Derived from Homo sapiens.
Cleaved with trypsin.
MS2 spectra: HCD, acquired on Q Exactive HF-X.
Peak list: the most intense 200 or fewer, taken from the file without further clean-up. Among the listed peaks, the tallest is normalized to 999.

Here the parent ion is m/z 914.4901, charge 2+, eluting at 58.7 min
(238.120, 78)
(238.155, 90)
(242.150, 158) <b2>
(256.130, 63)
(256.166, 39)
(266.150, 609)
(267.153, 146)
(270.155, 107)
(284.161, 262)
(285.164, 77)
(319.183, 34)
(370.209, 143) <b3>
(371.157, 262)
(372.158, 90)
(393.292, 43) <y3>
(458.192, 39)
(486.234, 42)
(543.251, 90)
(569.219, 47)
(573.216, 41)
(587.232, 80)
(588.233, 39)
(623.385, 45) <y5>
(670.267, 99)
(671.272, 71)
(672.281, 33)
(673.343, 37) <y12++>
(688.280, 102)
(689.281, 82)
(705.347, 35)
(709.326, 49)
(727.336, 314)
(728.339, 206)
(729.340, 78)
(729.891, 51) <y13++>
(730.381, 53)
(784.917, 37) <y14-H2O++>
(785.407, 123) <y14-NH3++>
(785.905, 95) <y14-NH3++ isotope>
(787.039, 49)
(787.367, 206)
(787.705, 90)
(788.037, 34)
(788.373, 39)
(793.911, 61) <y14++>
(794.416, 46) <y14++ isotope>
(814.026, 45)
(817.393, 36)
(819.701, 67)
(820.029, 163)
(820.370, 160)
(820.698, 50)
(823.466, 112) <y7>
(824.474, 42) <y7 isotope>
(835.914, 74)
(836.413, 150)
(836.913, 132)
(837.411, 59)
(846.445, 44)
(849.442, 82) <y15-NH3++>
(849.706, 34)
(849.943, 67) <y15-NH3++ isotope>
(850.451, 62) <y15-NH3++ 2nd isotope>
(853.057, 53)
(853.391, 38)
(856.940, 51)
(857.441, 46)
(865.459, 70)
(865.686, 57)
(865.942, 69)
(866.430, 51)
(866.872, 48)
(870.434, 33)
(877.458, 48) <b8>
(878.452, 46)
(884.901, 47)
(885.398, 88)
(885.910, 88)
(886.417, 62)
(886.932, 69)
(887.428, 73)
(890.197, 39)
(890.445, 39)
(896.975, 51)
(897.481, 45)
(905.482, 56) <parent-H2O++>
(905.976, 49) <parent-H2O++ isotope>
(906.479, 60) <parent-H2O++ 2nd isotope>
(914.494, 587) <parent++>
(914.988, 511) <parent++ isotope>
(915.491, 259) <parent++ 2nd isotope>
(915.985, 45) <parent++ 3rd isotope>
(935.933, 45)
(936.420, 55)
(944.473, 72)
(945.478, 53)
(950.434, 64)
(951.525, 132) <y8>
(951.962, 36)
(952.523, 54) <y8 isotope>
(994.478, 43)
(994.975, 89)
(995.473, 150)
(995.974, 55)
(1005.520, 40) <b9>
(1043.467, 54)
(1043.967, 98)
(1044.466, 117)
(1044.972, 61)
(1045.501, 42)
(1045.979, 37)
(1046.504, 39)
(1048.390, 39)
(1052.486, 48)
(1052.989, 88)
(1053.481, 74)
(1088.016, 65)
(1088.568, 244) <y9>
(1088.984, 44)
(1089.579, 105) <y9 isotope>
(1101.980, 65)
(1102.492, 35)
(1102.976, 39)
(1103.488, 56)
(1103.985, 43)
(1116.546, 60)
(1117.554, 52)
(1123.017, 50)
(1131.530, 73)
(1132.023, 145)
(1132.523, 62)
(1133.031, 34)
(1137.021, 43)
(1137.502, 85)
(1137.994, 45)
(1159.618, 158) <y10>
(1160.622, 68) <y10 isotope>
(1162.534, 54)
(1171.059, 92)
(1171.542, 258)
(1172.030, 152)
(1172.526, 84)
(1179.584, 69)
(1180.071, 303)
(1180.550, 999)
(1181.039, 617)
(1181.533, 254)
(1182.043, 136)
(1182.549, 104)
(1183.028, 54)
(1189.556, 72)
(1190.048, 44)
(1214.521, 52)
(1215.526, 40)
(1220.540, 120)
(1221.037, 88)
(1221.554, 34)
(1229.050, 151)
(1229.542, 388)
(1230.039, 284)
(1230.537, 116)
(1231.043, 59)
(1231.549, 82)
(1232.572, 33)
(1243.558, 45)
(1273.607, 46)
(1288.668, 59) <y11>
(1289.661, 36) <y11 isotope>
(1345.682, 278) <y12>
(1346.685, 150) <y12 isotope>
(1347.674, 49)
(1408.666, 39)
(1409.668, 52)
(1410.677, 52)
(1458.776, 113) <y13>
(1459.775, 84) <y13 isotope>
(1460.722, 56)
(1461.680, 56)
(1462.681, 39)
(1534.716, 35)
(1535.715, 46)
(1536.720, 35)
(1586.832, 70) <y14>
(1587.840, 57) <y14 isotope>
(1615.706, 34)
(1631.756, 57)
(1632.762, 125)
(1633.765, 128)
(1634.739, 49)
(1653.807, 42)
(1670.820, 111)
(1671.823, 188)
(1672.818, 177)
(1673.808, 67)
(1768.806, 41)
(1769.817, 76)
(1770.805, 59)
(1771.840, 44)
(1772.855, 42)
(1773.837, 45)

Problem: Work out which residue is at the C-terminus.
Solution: Arginine, R.

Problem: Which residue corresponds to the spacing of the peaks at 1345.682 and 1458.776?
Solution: Measured gap 113.094 versus residue mass 113.084: a match to leucine or isoleucine (L/I).

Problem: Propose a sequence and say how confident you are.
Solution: LQQLGEAHQAETEVLR(+6.02)
Certainty: very high

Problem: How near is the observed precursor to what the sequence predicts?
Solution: The expected m/z is 914.4864, making the error +4.1 ppm.

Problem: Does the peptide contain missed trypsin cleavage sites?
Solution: Zero.

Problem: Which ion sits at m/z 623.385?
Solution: The m/z 623.385 peak is y5, meaning the last 5 residues (TEVLR), charge 1+.